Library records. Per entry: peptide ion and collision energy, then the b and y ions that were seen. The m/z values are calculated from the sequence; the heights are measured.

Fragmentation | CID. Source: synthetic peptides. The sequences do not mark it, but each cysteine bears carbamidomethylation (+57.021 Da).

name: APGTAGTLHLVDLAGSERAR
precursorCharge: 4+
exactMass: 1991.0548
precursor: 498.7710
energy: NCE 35
mz: [169.097, 175.119, 201.632, 226.119, 246.156, 249.468, 266.154, 287.163, 325.505, 327.166, 338.180, 358.528, 373.699, 396.223, 398.203, 402.257, 403.711, 430.241, 441.909, 455.225, 460.253, 479.604, 487.754, 509.788, 513.286, 531.300, 532.294, 537.289, 556.273, 567.301, 582.976, 589.655, 606.655, 618.332, 623.843, 659.362, 662.360, 669.357, 675.353, 687.872, 718.902, 731.388, 746.390, 769.426, 795.910, 797.937, 806.416, 833.455, 859.474, 883.979, 909.479, 912.490, 919.500, 1018.568, 1073.570, 1246.679]
intensity: [11, 1, 2, 2, 1, 1, 1, 1, 1, 6, 3, 1, 3, 2, 6, 3, 23, 25, 23, 3, 14, 15, 29, 2, 7, 1, 29, 60, 100, 5, 4, 33, 2, 2, 2, 2, 22, 5, 2, 1, 7, 1, 1, 6, 1, 11, 3, 11, 1, 1, 1, 1, 1, 1, 1, 1]
ann: ["b2", "y1", "y3^2", "b3", "y2", "y7^3", "y4^2", "y8^3", "y9^3", "b4", "y6^2", "y10^3", "y7^2", "y11^3", "b5", "y3", "b9^2", "y8^2", "y12^3", "b6", "b10^2", "y13^3", "y9^2", "b11^2", "y14^3", "y4", "y15^3", "y10^2", "b7", "b12^2", "b18^3", "y17^3", "b19^3", "y5", "b13^2", "b14^2", "y12^2", "b8", "y6", "b15^2", "y13^2", "b16^2", "y7", "y14^2", "b17^2", "y15^2", "b9", "y16^2", "y8", "y17^2", "b19^2", "y18^2", "b10", "b11", "y10", "b13"]

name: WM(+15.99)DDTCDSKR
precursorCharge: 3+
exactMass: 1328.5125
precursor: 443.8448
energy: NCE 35
mz: [152.111, 175.119, 195.627, 253.140, 303.214, 333.155, 334.122, 383.679, 390.246, 441.193, 449.149, 498.706, 505.273, 564.176, 572.224, 665.224, 665.304, 766.351, 825.254, 881.378, 940.281, 1027.313]
intensity: [1, 4, 21, 36, 2, 14, 13, 98, 5, 8, 1, 100, 12, 17, 78, 5, 5, 1, 1, 1, 3, 1]
ann: ["y2^2", "y1", "y3^2", "y4^2", "y2", "y5^2", "b2", "y6^2", "y3", "y7^2", "b3", "y8^2", "y4", "b4", "y9^2", "b5", "y5", "y6", "b6", "y7", "b7", "b8"]

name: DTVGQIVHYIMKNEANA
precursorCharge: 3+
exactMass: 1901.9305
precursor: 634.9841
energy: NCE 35
mz: [204.098, 217.082, 275.135, 316.150, 373.172, 389.182, 404.178, 501.230, 507.256, 518.221, 527.255, 563.798, 595.785, 614.314, 629.318, 645.319, 646.315, 693.366, 701.861, 713.383, 750.387, 765.890, 777.356, 794.401, 814.909, 843.935, 850.427, 850.442, 890.440, 894.459, 907.449, 1013.505, 1053.503, 1126.589, 1190.562, 1257.630, 1289.631, 1385.725, 1499.767]
intensity: [4, 7, 1, 4, 2, 4, 1, 4, 7, 5, 4, 27, 12, 14, 1, 7, 9, 7, 8, 10, 14, 10, 37, 100, 17, 82, 73, 73, 3, 1, 77, 6, 5, 5, 1, 4, 1, 1, 1]
ann: ["y2", "b2", "y3", "b3", "b4", "y7^2", "y4", "b5", "b9^2", "y5", "y9^2", "b10^2", "y10^2", "b6", "b11^2", "y11^2", "y6", "b12^2", "y12^2", "b7", "b13^2", "y13^2", "y7", "y14^2", "b14^2", "y15^2", "b15^2", "b8", "y8", "y16^2", "b16^2", "b9", "y9", "b10", "y10", "b11", "y11", "b12", "b13"]